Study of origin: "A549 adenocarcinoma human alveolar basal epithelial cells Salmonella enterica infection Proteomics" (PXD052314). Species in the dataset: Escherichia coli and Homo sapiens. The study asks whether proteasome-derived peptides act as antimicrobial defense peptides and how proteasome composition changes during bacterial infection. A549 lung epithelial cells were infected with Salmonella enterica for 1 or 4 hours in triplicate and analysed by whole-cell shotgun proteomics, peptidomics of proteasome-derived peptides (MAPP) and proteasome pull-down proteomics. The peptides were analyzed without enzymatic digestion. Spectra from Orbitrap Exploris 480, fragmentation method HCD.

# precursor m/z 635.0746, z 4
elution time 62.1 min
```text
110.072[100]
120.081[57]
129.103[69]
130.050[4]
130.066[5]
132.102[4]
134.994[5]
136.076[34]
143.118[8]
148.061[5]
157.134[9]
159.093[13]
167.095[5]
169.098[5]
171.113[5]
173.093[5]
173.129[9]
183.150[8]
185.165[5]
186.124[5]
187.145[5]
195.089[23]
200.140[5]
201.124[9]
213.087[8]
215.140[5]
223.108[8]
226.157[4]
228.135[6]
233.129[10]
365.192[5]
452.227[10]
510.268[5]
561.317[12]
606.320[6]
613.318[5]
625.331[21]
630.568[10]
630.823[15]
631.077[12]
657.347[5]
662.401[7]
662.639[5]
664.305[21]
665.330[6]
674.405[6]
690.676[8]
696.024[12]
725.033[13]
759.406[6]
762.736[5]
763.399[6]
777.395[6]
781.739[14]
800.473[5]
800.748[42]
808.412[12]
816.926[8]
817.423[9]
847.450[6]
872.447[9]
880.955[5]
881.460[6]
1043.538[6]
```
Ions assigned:
| m/z | ion |
|---|---|
| 110.07 | imm. H |
| 143.12 | internal-GL-CO |
| 167.10 | a2 |
| 171.11 | internal-GL |
| 173.13 | internal-LS-CO |
| 195.09 | b2 |
| 201.12 | internal-LS |
| 213.09 | internal-PD |
| 228.14 | internal-GGL |
| 365.19 | b4 |
| 452.23 | b5 |
| 625.33 | y15 3+ |
| 630.57 | parent-H2O 4+ |
| 630.82 | parent-NH3 4+ |
| 631.08 | parent-NH3 4+ iso1 |
| 664.31 | b7 |
| 696.02 | y17 3+ |
| 725.03 | y18 3+ |
| 762.74 | y19 3+ |
| 777.40 | b8 |
| 781.74 | y20 3+ |
| 800.75 | y21 3+ |
| 808.41 | y13-NH3 2+ |
| 816.93 | y13 2+ |
| 817.42 | y13 2+ iso1 |
| 872.45 | y14-NH3 2+ |
| 880.96 | y14 2+ |
| 881.46 | y14 2+ iso1 |
| 1043.54 | y17 2+ |
Ranking:
  HGGLSPDLQSMEQIRRIMRPTD (very likely, 90%)
Molecular formula: C105H177N35O34S2; Precursor mass error: +2.1 ppm; Intensity explained: 54%; Backbone bonds with an ion: 8 of 21; Order taken from the database: P6-D7, S10-D22